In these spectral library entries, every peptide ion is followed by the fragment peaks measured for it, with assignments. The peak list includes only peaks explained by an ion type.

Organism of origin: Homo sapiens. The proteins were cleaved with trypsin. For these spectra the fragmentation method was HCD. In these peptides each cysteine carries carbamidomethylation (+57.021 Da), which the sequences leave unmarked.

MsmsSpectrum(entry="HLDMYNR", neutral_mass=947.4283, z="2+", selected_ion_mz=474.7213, msms=[(110.072, 564, "imm(H)"), (112.088, 54, "imm(R-NH3)"), (136.076, 163, "imm(Y)"), (158.093, 115, "y_1-NH3"), (175.119, 999, "y_1"), (223.156, 262, "a_2"), (251.150, 175, "b_2"), (348.167, 31, "b_3-H2O"), (583.266, 163, "y_4"), (698.293, 354, "y_5"), (811.377, 307, "y_6")])
Est. probability: 0.95